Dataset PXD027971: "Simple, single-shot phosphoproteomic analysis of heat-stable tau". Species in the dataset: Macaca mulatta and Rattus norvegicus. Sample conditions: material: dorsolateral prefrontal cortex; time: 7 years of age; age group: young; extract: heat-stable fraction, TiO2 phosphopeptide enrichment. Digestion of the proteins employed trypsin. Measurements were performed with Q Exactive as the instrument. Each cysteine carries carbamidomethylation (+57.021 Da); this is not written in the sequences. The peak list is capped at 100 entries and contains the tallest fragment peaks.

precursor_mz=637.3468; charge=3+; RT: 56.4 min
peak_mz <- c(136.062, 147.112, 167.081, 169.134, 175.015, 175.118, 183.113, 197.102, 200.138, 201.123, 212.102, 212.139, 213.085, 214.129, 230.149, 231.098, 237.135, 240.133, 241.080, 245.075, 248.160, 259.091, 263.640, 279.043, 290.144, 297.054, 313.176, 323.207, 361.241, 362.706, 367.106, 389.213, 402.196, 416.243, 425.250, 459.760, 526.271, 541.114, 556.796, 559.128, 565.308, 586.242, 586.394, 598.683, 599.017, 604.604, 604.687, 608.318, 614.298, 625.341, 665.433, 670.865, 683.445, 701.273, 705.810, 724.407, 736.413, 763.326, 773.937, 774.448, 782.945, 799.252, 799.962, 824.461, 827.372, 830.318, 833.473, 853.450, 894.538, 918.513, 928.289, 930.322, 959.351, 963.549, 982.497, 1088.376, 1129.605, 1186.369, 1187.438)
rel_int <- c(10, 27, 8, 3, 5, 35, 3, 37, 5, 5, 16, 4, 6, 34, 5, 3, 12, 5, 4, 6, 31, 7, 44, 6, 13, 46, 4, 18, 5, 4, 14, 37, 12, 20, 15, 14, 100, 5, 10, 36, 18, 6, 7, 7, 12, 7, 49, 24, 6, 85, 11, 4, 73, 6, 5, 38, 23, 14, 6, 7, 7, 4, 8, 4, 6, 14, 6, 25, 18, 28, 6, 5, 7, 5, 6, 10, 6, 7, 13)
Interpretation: GRPPAEKLS[Phospho]PNPPKLTK
Conf.: almost certain
Elemental formula: C82H141N24O26P
Calculated monoisotopic mass: 1909.0186 Da
Matched intensity: 39%
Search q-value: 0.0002
Precursor neutral mass: 1909.019 Da
Assignments:
m/z 147.112: y1
m/z 197.102: b2-NH3
m/z 214.129: b2
m/z 230.149: y2-H2O
m/z 248.160: y2
m/z 323.207: int. PPK
m/z 361.241: y3
m/z 416.243: b8-H2O 2+
m/z 425.250: b8 2+
m/z 459.760: b9-H3PO4 2+
m/z 565.308: b11-H3PO4 2+
m/z 586.394: y5
m/z 604.687: precursor-H3PO4 3+
m/z 608.318: b6
m/z 614.298: b11 2+
m/z 665.433: y6-H2O
m/z 683.445: y6
m/z 736.413: b7
m/z 782.945: b15-H3PO4 2+
m/z 799.962: y15-H3PO4 2+
m/z 833.473: b16-H3PO4 2+
m/z 894.538: y8
m/z 918.513: b9-H3PO4
m/z 1129.605: b11-H3PO4